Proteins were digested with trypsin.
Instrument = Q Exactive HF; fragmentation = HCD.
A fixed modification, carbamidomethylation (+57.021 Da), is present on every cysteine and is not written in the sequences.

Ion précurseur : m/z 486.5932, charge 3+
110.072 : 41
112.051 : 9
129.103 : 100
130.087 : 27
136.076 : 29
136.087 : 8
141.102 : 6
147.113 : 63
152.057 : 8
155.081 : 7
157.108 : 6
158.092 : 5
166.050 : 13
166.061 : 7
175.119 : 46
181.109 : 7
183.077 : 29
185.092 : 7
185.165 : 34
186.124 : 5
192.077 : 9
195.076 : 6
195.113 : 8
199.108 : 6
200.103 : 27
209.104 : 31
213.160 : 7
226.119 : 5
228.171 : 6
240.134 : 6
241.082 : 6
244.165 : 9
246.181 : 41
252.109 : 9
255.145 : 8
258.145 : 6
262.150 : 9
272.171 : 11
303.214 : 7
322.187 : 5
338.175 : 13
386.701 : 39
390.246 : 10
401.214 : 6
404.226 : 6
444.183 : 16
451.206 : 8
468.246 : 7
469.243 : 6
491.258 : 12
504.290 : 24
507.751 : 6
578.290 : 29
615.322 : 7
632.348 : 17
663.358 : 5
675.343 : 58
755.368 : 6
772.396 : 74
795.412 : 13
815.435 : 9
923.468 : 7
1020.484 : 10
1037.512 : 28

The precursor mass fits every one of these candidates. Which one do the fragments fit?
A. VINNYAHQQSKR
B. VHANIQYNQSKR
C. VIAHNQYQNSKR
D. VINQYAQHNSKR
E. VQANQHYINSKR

C, sequence VIAHNQYQNSKR.

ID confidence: 99%
Labelled peaks:
  175.119 y(1)
  303.214 y(2)
  390.246 y(3)
  504.290 y(4)
  632.348 y(5)
  795.412 y(6)
  923.468 y(7)
  1037.512 y(8)
  213.160 b(2)
  663.358 b(6)
  157.108 y(1)-H2O
  158.092 y(1)-NH3
  615.322 y(5)-NH3
  1020.484 y(8)-NH3
  185.165 a(2)
  322.187 int IAH
  451.206 int AHNQ
  110.072 immonium H
  136.076 immonium Y